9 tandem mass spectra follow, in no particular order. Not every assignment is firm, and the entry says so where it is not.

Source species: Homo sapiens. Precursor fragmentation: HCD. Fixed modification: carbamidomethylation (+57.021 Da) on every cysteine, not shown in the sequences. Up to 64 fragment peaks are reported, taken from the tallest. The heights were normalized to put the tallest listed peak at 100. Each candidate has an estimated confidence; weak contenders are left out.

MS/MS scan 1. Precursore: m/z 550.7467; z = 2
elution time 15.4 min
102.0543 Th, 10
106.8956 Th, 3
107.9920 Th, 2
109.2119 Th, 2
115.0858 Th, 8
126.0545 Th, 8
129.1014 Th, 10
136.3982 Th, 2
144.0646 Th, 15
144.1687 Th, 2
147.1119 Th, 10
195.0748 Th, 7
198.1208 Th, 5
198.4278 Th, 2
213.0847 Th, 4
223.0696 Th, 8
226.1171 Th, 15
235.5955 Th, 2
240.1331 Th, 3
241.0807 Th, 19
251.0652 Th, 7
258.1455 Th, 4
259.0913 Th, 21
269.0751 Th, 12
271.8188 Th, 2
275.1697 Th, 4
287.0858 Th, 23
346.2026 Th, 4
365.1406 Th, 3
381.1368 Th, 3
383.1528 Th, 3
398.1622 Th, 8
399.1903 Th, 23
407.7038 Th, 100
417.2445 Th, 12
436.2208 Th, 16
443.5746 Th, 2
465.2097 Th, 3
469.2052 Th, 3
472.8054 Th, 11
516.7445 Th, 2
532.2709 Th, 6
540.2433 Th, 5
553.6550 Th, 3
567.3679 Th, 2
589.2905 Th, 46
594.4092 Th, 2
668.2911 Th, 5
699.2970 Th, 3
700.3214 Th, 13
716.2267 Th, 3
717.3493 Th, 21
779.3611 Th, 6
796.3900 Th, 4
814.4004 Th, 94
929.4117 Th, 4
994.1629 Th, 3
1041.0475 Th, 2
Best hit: [+42.0106]-EDPQGDAAQK
Match probability: 0.99
Modifications: acetylation on the N-terminus
Formula: C44H69N13O20
Share of listed intensity explained: 74%
Order not fixed by the main ion series: E1-D2
Explained peaks: 102.0543 (imm(E)); 129.1014 (y1-H2O); 144.0646 (a1); 147.1119 (y1); 198.1208 (int PQ-CO); 213.0847 (int DP); 226.1171 (int PQ); 258.1455 (y2-NH3); 259.0913 (a2); 269.0751 (b2-H2O); 275.1697 (y2); 287.0858 (b2); 346.2026 (y3); 398.1622 (int DPQG); 399.1903 (y8-NH3++); 407.7038 (y8++); 417.2445 (y4); 532.2709 (y5); 589.2905 (y6); 700.3214 (y7-NH3); 717.3493 (y7); 796.3900 (y8-H2O); 814.4004 (y8)

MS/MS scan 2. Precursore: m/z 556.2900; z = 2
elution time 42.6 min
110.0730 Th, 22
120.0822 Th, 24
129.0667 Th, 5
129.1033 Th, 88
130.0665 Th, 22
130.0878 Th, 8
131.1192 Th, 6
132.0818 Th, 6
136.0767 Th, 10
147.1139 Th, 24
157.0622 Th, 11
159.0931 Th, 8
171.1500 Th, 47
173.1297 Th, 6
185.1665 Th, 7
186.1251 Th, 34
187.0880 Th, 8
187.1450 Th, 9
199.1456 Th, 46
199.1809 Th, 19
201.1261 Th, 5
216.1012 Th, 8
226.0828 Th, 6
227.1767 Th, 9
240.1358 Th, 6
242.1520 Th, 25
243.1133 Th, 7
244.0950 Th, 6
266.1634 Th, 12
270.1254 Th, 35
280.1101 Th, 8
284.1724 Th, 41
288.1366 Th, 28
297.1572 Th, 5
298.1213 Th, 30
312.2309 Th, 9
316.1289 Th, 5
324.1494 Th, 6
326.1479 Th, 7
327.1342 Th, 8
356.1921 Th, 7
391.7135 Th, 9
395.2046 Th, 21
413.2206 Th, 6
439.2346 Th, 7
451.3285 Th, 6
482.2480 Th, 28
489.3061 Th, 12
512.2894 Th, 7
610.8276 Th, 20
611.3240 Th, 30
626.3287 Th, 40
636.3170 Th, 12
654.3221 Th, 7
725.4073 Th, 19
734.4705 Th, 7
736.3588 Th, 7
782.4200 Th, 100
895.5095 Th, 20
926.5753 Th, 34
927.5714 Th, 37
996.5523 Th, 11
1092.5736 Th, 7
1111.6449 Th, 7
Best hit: N[+0.9840]TLGVNVEHK
Match probability: 0.60
Close rivals: NTLGVNVEHK selected as M+1 (0.30)
Explained peaks (best match): 110.0730 (imm(H)); 129.1033 (y1-H2O); 130.0878 (y1-NH3); 147.1139 (y1); 266.1634 (y2-H2O); 284.1724 (y2); 391.7135 (y7++); 395.2046 (y3-H2O); 413.2206 (y3); 512.2894 (y4); 626.3287 (y5); 725.4073 (y6); 782.4200 (y7); 895.5095 (y8); 996.5523 (y9)

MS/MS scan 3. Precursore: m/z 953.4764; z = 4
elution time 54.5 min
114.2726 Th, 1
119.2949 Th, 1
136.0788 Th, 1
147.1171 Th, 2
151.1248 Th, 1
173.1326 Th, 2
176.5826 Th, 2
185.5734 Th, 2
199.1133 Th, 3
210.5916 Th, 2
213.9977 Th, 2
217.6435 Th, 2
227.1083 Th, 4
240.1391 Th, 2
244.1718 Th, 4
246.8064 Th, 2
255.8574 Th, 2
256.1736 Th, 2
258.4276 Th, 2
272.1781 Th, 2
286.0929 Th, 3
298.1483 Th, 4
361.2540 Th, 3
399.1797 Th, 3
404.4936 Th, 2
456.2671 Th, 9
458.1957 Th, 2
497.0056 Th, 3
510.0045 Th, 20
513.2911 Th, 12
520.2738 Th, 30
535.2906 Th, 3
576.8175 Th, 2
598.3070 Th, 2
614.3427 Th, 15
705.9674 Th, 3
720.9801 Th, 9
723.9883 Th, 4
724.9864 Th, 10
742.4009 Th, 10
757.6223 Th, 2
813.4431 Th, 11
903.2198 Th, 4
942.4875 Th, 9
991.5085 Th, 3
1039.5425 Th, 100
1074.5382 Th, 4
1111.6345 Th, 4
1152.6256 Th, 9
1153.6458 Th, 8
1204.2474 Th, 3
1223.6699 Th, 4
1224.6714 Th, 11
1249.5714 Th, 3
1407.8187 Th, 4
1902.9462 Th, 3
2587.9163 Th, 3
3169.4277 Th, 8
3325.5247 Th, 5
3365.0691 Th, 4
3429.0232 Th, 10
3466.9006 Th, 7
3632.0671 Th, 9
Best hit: PTAMTCCLTPSGQLWVRGQCVALALPEAQTGPSPR
Match probability: 0.45
Close rivals: NHEGGLSTSEFFASTLTLDNLGRDPVPANQTHRTK (0.10); another sequence or form (0.45)
Explained peaks (best match): none made

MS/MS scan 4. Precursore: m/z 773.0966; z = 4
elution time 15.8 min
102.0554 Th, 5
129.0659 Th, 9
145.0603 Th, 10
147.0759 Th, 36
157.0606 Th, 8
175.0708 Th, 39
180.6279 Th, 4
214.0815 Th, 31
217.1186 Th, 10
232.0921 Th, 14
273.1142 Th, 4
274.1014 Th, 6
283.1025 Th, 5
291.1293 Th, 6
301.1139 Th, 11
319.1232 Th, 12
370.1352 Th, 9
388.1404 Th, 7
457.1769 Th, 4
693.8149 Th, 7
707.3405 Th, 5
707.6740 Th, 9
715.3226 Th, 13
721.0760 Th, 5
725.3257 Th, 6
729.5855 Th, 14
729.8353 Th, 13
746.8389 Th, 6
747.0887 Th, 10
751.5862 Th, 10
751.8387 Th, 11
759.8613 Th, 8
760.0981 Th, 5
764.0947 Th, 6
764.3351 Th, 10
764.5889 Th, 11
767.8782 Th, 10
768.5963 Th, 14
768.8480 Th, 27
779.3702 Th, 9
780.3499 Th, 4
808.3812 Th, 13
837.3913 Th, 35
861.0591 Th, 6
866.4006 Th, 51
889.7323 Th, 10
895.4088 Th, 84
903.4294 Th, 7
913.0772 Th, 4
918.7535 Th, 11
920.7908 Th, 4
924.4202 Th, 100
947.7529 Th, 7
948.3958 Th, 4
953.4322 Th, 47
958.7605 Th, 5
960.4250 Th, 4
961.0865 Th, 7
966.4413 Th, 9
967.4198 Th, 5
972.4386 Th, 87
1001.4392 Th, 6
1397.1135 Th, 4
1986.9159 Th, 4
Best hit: SSGSSSSSSSEAKDRDSGREQGPSREPHPT
Match probability: 0.90
Modifications: none
Formula: C119H193N43O54
Share of listed intensity explained: 73%
Order not fixed by the main ion series: S10-E11, A12-D14, R15-D16, S17-H28, P29-T30
Explained peaks: 102.0554 (y1-H2O); 145.0603 (int SG); 147.0759 (a2); 157.0606 (b2-H2O); 175.0708 (b2); 214.0815 (b3-H2O); 217.1186 (y2); 232.0921 (b3); 291.1293 (a4); 301.1139 (b4-H2O); 319.1232 (b4); 388.1404 (b5-H2O); 707.3405 (y19+++); 707.6740 (y19+++ isotope); 715.3226 (y27++++); 729.5855 (y28++++); 729.8353 (y28++++ isotope); 767.8782 (y14++); 768.5963 (prec-H2O++++); 768.8480 (prec-NH3++++); 779.3702 (y21+++); 808.3812 (y22+++); 866.4006 (y24+++); 895.4088 (y25+++); 903.4294 (y16++); 924.4202 (y26+++); 953.4322 (y27+++); 972.4386 (y28+++); 1001.4392 (y29+++)

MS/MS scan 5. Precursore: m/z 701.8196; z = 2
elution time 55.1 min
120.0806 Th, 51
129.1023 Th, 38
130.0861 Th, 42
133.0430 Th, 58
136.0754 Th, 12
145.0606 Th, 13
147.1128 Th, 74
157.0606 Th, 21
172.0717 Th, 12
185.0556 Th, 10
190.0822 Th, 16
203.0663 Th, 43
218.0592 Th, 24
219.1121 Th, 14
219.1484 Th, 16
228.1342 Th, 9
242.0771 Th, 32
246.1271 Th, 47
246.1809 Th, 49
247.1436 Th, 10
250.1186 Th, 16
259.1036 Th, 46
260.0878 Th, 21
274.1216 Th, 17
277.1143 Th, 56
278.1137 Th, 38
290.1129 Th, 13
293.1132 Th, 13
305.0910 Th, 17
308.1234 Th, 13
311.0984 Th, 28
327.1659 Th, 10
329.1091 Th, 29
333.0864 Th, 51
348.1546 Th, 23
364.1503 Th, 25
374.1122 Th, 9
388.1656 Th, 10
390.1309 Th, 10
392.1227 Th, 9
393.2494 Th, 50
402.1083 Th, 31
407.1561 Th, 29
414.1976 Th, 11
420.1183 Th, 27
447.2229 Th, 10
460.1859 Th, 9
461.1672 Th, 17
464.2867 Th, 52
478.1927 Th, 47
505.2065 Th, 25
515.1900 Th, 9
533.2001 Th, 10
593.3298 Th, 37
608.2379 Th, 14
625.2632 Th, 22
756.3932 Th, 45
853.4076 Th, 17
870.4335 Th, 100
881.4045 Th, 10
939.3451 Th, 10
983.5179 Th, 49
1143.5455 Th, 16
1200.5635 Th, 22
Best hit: SN[+0.9840]GCINYEAFVK
Match probability: 0.99
Modifications: deamidation on N2
Formula: C61H91N15O21S
Share of listed intensity explained: 78%
Order not fixed by the main ion series: S1-N2
Explained peaks: 120.0806 (imm(F)); 129.1023 (y1-H2O); 130.0861 (y1-NH3); 133.0430 (imm(C(cam))); 136.0754 (imm(Y)); 147.1128 (y1); 185.0556 (b2-H2O); 203.0663 (b2); 218.0592 (int GC); 219.1121 (int AF); 219.1484 (int FV-CO); 228.1342 (int IN); 242.0771 (b3-H2O); 246.1271 (int CI-CO); 246.1809 (y2); 247.1436 (int FV); 250.1186 (int NY-CO); 260.0878 (b3); 274.1216 (int CI); 278.1137 (int NY); 293.1132 (int YE); 333.0864 (int N[+0.9840]GC); 348.1546 (int EAF); 364.1503 (int YEA); 388.1656 (int CIN); 392.1227 (a4); 393.2494 (y3); 402.1083 (b4-H2O); 407.1561 (int NYE); 420.1183 (b4); 447.2229 (int EAFV); 464.2867 (y4); 478.1927 (int NYEA); 505.2065 (a5); 515.1900 (b5-H2O); 533.2001 (b5); 593.3298 (y5); 756.3932 (y6); 853.4076 (y7-NH3); 870.4335 (y7); 939.3451 (b8); 983.5179 (y8); 1143.5455 (y9); 1200.5635 (y10)

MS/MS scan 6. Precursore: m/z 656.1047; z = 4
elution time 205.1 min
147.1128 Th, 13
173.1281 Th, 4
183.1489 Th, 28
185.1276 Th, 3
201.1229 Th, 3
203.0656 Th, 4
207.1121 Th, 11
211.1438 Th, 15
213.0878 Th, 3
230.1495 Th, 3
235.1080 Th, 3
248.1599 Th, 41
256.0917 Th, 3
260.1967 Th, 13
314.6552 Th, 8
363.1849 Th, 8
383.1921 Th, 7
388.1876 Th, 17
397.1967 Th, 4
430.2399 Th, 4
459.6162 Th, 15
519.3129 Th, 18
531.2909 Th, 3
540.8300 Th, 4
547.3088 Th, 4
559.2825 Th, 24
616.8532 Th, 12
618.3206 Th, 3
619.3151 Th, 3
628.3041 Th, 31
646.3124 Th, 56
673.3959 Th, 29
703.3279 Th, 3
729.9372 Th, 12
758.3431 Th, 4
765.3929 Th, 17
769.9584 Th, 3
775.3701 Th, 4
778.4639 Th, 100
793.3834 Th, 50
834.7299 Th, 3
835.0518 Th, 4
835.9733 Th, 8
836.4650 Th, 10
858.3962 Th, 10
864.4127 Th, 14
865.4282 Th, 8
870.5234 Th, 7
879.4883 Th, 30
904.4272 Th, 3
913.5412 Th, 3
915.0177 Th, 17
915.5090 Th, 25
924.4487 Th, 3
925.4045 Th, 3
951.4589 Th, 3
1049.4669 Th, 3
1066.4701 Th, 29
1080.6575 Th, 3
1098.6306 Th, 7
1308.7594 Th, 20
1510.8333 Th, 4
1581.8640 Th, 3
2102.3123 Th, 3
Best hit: RTATESFASDPILYRPVAVALDTK
Match probability: 0.99
Modifications: none
Formula: C117H189N31O37
Share of listed intensity explained: 78%
Order not fixed by the main ion series: R1-T4, Y14-R15, P16-V19, A20-L21
Explained peaks: 147.1128 (y1); 183.1489 (int PI-CO); 185.1276 (int AL); 203.0656 (int SD); 207.1121 (b4-NH3++); 211.1438 (int PI); 213.0878 (int DP); 230.1495 (y2-H2O); 235.1080 (int SF); 248.1599 (y2); 314.6552 (b6-H2O++); 363.1849 (y3); 388.1876 (b7-H2O++); 397.1967 (b7++); 430.2399 (b4); 519.3129 (y14+++); 531.2909 (a5); 547.3088 (y5); 559.2825 (b5); 616.8532 (y11++); 618.3206 (a6); 628.3041 (b6-H2O); 646.3124 (b6); 673.3959 (y12++); 729.9372 (y13++); 765.3929 (a7); 769.9584 (y14-NH3++); 775.3701 (b7-H2O); 778.4639 (y14++); 793.3834 (b7); 835.9733 (y15++); 864.4127 (b8); 879.4883 (y16++); 913.5412 (y9); 915.0177 (y17++); 951.4589 (b9); 1049.4669 (b10-NH3); 1066.4701 (b10)

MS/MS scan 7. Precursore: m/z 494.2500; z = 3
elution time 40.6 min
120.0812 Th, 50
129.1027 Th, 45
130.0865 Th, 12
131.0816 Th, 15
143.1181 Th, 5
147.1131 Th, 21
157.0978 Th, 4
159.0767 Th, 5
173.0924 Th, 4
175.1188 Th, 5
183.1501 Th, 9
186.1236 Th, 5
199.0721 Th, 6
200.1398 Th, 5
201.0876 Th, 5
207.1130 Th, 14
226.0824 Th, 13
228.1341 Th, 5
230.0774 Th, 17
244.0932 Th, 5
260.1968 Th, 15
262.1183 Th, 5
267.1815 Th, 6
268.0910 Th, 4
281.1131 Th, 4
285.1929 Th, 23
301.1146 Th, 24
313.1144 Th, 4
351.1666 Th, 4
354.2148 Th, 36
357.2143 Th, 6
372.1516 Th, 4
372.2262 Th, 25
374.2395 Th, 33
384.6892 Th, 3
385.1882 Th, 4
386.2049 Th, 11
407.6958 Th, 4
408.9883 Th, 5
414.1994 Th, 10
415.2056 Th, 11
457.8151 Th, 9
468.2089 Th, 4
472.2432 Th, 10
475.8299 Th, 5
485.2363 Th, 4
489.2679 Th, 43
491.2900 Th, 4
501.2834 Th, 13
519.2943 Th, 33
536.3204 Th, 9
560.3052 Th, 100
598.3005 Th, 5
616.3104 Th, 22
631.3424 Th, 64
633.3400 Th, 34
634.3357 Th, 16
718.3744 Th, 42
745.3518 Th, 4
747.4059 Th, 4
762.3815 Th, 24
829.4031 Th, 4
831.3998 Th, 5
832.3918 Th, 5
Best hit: KGVSFNESAADNLK selected as M+1
Match probability: 0.90
Modifications: none
Formula: C63H102N18O23
Share of listed intensity explained: 84%
Order not fixed by the main ion series: K1-G2
Explained peaks: 120.0812 (imm(F)); 129.1027 (y1-H2O); 130.0865 (y1-NH3); 131.0816 (int SA-CO); 147.1131 (y1); 157.0978 (int GV); 159.0767 (int SA); 186.1236 (b2); 200.1398 (int NL-CO); 226.0824 (int NE-H2O); 228.1341 (int NL); 230.0774 (int DN); 244.0932 (int NE); 260.1968 (y2); 262.1183 (int FN); 267.1815 (b3-H2O); 285.1929 (b3); 301.1146 (int ADN); 354.2148 (b4-H2O); 357.2143 (y3-NH3); 372.1516 (int AADN); 372.2262 (b4); 374.2395 (y3); 414.1994 (int ADNL); 415.2056 (y8-H2O++); 472.2432 (y4-NH3); 489.2679 (y4); 501.2834 (b5-H2O); 519.2943 (b5); 560.3052 (y5); 616.3104 (b6-NH3); 631.3424 (y6); 633.3400 (b6); 718.3744 (y7); 745.3518 (b7-NH3); 762.3815 (b7); 829.4031 (y8-H2O); 831.3998 (b8-H2O); 832.3918 (b8-NH3)

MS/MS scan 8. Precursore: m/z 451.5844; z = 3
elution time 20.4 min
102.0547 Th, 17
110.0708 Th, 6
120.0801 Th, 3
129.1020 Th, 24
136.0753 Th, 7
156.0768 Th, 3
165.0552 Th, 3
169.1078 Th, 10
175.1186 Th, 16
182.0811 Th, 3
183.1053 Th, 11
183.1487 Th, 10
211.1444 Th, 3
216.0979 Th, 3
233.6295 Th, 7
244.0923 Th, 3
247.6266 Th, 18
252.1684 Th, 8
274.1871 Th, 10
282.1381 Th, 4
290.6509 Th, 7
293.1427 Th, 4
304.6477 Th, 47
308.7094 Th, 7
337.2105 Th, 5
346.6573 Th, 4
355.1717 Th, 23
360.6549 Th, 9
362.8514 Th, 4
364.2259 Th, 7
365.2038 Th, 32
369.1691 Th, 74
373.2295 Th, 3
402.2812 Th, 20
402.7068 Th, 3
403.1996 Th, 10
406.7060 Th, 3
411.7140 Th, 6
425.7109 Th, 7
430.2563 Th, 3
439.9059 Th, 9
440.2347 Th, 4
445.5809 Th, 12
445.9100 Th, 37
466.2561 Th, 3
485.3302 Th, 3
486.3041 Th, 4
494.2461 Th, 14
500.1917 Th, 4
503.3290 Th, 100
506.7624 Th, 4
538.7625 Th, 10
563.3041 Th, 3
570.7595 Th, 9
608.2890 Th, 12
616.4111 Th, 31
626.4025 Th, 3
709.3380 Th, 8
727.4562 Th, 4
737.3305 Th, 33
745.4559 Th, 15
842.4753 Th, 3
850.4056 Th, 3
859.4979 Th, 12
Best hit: RAHENEITKVR
Match probability: 0.99
Modifications: none
Formula: C56H97N21O18
Share of listed intensity explained: 75%
Order not fixed by the main ion series: R1-A2
Explained peaks: 102.0547 (imm(E)); 110.0708 (imm(H)); 175.1186 (y1); 183.1053 (b3++); 216.0979 (int EN-CO); 244.0923 (int EN); 247.6266 (b4++); 252.1684 (y4++); 274.1871 (y2); 304.6477 (b5++); 308.7094 (y5++); 337.2105 (a3); 360.6549 (b6-NH3++); 364.2259 (y6-H2O++); 365.2038 (b3); 369.1691 (b6++); 373.2295 (y6++); 402.2812 (y3); 425.7109 (b7++); 430.2563 (y7++); 445.5809 (prec-H2O+++); 445.9100 (prec-NH3+++); 486.3041 (y4-NH3); 494.2461 (b4); 503.3290 (y4); 563.3041 (y9++); 608.2890 (b5); 616.4111 (y5); 709.3380 (a6); 737.3305 (b6); 745.4559 (y6); 842.4753 (y7-NH3); 859.4979 (y7)

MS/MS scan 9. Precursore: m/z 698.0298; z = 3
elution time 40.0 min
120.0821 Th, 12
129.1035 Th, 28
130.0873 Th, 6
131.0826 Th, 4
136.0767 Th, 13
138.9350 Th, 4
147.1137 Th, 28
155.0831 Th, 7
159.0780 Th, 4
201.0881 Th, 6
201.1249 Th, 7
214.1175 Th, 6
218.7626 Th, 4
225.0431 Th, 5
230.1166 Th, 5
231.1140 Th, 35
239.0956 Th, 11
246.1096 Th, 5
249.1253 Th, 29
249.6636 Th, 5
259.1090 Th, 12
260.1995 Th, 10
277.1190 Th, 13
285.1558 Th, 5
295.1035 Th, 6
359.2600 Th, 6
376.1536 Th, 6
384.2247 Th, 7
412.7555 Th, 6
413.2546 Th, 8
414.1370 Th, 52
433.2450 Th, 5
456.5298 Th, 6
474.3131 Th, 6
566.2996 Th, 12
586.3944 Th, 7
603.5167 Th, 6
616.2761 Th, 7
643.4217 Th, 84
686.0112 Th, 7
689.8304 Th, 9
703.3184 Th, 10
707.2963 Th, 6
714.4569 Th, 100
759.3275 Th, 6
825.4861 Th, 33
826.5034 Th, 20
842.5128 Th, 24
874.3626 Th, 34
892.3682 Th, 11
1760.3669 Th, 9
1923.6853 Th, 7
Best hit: EFENKEDLSGTQAGLNVIK
Match probability: 0.99
Modifications: none
Formula: C90H146N24O33
Share of listed intensity explained: 64%
Order not fixed by the main ion series: E1-F2, E3-D7, L8-T11, L15-N16
Explained peaks: 120.0821 (imm(F)); 129.1035 (y1-H2O); 130.0873 (y1-NH3); 131.0826 (int GT-CO); 147.1137 (y1); 159.0780 (int GT); 201.1249 (int LS); 214.1175 (int NV); 230.1166 (int TQ); 246.1096 (int SGT); 249.1253 (a2); 259.1090 (b2-H2O); 260.1995 (y2); 277.1190 (b2); 285.1558 (int GLN); 359.2600 (y3); 384.2247 (int GLNV); 586.3944 (y5); 643.4217 (y6); 714.4569 (y7); 759.3275 (b6-H2O); 825.4861 (y8-NH3); 842.5128 (y8); 874.3626 (b7-H2O); 892.3682 (b7)